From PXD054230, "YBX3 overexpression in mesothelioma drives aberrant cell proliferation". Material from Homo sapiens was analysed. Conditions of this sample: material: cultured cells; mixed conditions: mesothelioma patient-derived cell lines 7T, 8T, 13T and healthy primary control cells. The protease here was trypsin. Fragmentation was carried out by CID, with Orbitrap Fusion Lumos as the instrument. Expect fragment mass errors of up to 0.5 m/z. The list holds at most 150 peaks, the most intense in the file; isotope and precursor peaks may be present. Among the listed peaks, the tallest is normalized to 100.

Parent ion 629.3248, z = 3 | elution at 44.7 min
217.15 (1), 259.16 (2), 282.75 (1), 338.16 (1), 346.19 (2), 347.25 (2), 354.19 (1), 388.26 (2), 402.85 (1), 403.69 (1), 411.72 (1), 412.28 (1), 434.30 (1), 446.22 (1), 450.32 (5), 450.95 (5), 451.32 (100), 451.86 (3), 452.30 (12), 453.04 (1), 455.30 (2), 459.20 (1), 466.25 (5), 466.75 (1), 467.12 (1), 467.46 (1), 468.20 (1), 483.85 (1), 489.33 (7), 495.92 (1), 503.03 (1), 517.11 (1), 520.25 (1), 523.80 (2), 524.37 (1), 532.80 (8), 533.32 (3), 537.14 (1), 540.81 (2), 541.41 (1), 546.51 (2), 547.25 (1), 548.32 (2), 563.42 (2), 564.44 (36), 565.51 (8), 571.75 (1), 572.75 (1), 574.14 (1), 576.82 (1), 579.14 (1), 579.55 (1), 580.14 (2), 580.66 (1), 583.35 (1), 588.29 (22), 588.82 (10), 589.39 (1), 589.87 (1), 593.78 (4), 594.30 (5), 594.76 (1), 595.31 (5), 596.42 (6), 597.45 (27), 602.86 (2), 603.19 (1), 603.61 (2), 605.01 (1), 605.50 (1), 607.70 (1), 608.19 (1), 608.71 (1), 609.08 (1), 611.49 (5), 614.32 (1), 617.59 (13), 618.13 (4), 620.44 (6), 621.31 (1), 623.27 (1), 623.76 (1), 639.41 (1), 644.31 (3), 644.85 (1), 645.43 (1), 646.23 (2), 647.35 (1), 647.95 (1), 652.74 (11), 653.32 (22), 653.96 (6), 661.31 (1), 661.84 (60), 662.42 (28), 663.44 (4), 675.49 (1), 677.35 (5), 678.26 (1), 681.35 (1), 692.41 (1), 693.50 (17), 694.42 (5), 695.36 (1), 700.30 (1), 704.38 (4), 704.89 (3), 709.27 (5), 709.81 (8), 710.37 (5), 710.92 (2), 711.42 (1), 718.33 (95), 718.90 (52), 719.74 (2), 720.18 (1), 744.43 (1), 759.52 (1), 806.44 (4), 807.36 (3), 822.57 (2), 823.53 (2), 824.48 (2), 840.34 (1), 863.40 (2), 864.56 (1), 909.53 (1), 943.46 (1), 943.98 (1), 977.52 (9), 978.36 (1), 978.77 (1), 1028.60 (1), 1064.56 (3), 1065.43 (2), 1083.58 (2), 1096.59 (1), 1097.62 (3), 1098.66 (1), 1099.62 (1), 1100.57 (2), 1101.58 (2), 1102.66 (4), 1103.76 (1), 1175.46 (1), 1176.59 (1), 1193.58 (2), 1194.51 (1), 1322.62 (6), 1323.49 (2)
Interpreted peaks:
347.25	y3^2+
451.32	y1
489.33	b6^2+
532.80	b7^2+
546.51	y2-H2O
564.44	y2
565.51	y2 isotope
588.29	b8-H2O^2+
596.42	y8-H2O^2+
597.45	b8^2+
652.74	b9-H2O^2+
661.84	b9^2+
677.35	b3
678.26	b3 isotope
693.50	y3
694.42	y3 isotope
709.81	b10-H2O^2+ or b10-NH3^2+
718.33	b10^2+
806.44	b4
807.36	b4 isotope
822.57	y4
823.53	y4 isotope
977.52	b6
978.36	b6 isotope
1064.56	b7
1065.43	b7 isotope
1193.58	b8
1194.51	b8 isotope
1322.62	b9
1323.49	b9 isotope
Candidates, best first:
#1 (+304.21)-NEEEGNSEEIK(+304.21)	0.99
Modifications: a TMTpro tag on the N-terminus and a TMTpro tag on K11
Molecular formula: C66[13C]14H130N16[15N]4O31
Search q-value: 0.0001
Source protein: CAAX prenyl protease 1 homolog (ZMPSTE24, O75844)
Location: 304-314
Taxon: Homo sapiens
Precursor neutral mass: 1884.953 Da